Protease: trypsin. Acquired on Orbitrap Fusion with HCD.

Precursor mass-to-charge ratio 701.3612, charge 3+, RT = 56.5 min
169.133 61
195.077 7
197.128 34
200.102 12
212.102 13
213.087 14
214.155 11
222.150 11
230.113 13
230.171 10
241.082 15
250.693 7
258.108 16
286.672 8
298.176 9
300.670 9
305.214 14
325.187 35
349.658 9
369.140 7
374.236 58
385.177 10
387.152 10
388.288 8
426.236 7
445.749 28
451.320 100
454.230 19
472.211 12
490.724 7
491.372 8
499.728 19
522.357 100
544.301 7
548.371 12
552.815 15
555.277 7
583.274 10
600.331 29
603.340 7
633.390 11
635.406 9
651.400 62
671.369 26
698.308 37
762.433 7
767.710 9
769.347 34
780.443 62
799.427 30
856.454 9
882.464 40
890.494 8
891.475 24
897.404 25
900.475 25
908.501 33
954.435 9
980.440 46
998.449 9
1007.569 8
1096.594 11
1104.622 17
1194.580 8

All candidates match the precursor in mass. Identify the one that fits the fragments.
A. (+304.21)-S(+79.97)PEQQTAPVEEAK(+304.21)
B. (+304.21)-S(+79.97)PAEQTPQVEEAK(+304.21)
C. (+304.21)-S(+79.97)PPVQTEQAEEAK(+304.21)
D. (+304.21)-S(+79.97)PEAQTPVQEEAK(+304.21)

Choice D ((+304.21)-S(+79.97)PEAQTPVQEEAK(+304.21)). b and y ions matched in the spectrum: 7 for A, 12 for B, 6 for C and 15 for D.

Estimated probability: 99%
Assignments: PV-CO internal 169.133, PV internal 197.128, AQ internal 200.102, QT-H2O internal 212.102, QT internal 230.113, QE internal 258.108, TPV internal 298.176, whole tag 305.214, PVQ internal 325.187, QEE-H2O internal 369.140, QEE internal 387.152, QTPV internal 426.236, y5-H2O^2 445.749, y1 451.320, PVQE internal 454.230, b1 472.211, y2 522.357, y7-NH3^2 544.301, y7^2 552.815, PVQEE internal 583.274, b3-H3PO4 600.331, y8^2 603.340, y3-H2O 633.390, y3 651.400, b4-H3PO4 671.369, b3 698.308, y4-H2O 762.433, b4 769.347, y4 780.443, b5-H3PO4 799.427, y5-H2O 890.494, y5-NH3 891.475, b5 897.404, b6-H3PO4 900.475, y5 908.501, b6-H2O 980.440, b6 998.449, y6 1007.569, b8-H3PO4 1096.594, y7 1104.622, b8 1194.580